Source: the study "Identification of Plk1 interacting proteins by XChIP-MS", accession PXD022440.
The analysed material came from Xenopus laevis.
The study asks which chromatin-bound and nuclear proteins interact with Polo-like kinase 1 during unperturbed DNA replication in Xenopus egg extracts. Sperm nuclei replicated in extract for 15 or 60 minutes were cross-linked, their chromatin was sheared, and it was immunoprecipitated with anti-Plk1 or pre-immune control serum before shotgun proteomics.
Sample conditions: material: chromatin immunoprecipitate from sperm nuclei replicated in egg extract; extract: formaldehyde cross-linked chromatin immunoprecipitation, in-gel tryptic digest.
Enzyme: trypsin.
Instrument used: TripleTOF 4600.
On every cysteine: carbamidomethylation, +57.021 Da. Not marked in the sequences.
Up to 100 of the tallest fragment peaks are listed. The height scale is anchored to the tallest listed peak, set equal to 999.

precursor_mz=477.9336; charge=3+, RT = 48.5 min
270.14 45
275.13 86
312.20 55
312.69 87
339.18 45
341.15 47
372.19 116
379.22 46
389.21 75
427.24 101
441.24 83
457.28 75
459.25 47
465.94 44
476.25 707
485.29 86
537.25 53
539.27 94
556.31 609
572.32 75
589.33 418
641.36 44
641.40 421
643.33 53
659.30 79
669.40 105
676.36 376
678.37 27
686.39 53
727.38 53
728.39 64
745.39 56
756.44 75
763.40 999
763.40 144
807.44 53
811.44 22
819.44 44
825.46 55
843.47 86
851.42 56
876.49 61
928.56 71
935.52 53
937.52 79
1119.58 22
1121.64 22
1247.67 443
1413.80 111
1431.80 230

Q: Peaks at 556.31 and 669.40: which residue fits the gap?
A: They sit 113.09 apart, and that matches leucine or isoleucine (L/I) (residue mass 113.08).

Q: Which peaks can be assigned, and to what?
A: y4 = 389.21; y5 = 476.25; y6 = 589.33; y7 = 676.36; y8 = 763.40; y9 = 876.49; y11 = 1119.58; y12 = 1247.67; b5 = 556.31; b6 = 669.40; b7 = 756.44; b8 = 843.47; b13 2+ = 643.33; y4-NH3 = 372.19; y6-NH3 = 572.32; y8-H2O = 745.39; b5-NH3 = 539.27; b5-NH3 2+ = 270.14; b8-H2O = 825.46; a6 = 641.40; prec = 1431.80

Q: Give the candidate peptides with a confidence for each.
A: AIKNEISSLSNAGK
Match probability: 99%
Close rivals: nothing close

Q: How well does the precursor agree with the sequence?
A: From the calculated m/z, 477.9316, an error of +4.2 ppm follows.